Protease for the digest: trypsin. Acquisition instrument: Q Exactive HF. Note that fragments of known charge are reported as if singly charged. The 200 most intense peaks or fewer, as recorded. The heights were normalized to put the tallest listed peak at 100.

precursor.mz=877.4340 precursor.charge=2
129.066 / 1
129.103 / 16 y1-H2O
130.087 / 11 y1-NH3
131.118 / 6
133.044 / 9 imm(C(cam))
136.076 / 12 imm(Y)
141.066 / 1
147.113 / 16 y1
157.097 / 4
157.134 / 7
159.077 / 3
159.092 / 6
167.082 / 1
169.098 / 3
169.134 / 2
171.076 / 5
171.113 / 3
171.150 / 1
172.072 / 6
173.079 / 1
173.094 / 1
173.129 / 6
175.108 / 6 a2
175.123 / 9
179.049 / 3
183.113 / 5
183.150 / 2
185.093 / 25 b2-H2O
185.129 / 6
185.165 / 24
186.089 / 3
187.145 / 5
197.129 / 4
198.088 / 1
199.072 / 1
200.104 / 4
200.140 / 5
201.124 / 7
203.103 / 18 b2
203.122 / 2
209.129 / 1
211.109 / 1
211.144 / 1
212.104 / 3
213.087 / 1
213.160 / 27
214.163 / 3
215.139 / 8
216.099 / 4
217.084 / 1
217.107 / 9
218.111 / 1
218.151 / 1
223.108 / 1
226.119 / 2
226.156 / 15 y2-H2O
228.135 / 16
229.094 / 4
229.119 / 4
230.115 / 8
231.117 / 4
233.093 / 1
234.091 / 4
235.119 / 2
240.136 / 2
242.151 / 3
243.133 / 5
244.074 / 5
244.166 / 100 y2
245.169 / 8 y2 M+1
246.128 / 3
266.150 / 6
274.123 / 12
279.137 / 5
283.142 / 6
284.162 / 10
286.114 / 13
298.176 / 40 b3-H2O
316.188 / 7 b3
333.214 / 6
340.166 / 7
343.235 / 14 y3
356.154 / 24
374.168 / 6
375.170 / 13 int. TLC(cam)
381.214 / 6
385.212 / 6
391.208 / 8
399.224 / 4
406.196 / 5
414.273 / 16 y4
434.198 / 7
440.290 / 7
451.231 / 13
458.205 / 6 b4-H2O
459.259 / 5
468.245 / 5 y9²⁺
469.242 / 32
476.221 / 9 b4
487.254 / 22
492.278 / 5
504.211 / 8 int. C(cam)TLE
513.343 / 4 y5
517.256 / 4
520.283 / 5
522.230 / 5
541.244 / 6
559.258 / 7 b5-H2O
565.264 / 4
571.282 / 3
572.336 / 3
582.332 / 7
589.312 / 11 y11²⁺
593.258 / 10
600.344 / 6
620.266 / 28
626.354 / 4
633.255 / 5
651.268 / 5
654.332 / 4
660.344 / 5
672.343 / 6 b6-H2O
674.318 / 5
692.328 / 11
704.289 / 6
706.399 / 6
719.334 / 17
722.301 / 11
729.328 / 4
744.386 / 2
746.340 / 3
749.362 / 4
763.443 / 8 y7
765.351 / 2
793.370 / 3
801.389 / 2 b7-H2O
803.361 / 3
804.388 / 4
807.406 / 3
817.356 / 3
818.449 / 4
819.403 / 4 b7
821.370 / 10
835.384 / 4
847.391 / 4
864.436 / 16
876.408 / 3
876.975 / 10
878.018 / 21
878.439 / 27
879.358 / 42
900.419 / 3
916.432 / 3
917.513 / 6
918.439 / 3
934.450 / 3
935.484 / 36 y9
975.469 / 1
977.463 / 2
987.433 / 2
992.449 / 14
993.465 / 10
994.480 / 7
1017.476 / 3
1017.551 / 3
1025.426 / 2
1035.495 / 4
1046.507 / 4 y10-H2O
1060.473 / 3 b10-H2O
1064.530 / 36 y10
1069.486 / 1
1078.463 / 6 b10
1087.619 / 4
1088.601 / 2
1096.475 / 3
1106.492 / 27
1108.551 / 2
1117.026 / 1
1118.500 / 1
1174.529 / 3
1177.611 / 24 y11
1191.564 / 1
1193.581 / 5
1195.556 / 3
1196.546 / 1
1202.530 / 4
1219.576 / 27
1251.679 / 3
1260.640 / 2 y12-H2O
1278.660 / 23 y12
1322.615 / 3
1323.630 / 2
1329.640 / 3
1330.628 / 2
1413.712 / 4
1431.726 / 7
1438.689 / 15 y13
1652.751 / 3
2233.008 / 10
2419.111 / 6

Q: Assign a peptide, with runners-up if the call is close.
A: TTLC(cam)TLEGDSYVAVPK
Posterior probability: 99%

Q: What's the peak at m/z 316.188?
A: The ion at m/z 316.188 is b3, corresponding to the first 3 residues (TTL), charge 1+.